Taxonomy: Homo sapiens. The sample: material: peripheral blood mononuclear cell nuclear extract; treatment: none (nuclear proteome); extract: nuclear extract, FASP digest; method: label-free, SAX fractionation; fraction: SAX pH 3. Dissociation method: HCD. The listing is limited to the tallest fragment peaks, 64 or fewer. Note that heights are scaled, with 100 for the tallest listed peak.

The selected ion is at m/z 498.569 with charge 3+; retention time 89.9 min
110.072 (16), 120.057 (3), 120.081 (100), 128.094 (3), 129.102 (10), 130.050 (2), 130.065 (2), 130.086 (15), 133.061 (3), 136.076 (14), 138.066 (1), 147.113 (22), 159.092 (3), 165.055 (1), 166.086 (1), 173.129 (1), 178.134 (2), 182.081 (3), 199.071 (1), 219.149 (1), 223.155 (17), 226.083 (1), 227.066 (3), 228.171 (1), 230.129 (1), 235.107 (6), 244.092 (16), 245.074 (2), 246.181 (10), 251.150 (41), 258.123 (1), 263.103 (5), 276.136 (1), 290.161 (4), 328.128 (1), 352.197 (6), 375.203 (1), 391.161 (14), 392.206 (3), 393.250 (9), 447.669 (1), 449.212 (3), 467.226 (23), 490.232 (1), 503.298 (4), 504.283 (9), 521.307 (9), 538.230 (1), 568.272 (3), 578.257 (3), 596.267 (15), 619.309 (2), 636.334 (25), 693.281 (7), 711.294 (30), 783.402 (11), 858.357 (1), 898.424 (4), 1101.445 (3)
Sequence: HLTDEDFDQFVK
Match confidence: near certain, 99%
Other contenders: none
Elemental formula: C67H96N16O23 | Calculated mass: 1492.6834 Da | Backbone bonds with an ion: 10 of 11 | Order taken from the database: H1-L2
Peak assignments: 110.072: H immonium; 120.081: F immonium; 129.102: y1-H2O; 130.086: y1-NH3; 147.113: y1; 223.155: a2; 228.171: y2-H2O; 235.107: internal-DF-CO; 244.092: internal-DQ; 246.181: y2; 251.150: b2; 263.103: internal-DF; 276.136: internal-QF; 352.197: b3; 375.203: internal-QFV; 391.161: internal-FDQ; 392.206: y6++; 393.250: y3; 449.212: b4-H2O; 467.226: b4; 490.232: internal-DQFV; 503.298: y4-H2O; 504.283: y4-NH3; 521.307: y4; 538.230: internal-FDQF; 568.272: a5; 578.257: b5-H2O; 596.267: b5; 619.309: y5-NH3; 636.334: y5; 693.281: b6-H2O; 711.294: b6; 783.402: y6; 858.357: b7; 898.424: y7; 1101.445: b9